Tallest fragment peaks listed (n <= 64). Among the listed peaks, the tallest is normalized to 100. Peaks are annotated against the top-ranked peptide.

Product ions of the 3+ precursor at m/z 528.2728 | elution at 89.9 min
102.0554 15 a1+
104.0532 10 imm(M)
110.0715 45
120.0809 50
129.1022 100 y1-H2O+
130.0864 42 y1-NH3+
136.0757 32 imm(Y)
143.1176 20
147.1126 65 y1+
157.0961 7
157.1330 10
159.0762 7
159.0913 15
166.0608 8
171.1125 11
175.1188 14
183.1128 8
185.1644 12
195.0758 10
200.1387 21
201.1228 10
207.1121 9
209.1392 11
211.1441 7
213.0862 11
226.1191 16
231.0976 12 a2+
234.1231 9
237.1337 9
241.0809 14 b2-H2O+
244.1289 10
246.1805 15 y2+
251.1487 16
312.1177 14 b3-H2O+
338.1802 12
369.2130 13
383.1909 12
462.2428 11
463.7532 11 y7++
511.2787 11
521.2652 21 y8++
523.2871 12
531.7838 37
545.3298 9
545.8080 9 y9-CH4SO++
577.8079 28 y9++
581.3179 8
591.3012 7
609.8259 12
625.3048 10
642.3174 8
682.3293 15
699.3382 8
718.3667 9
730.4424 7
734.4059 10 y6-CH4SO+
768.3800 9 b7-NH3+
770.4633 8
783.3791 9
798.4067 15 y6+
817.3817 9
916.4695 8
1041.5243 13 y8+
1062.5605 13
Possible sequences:
  EEAVIDKYM[+15.9949]ELVK | 0.99
Modifications: oxidation on M9; Calculated monoisotopic mass: 1581.7960 Da; Bonds covered: 6 of 12; From protein: All-trans-retinol 13,14-reductase (Retsat, Q64FW2); Location: 186-198; Species: Mus musculus
Probably mixed in: RPAWMGTTGYWTR, charge 3, m/z 528.26; its peaks: y1+ (175.1188); y3+ (462.2428); b4+ (511.2787); y4+ (625.3048); b5+ (642.3174); y5+ (682.3293); b6+ (699.3382); y6+ (783.3791)

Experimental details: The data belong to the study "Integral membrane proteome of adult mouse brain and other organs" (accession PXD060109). Source organism: Mus musculus. The sample: genotype: wild type; material: kidney; extract: integral membrane fraction (carbonate-extracted); time: adult. Peptides were generated by digestion with trypsin.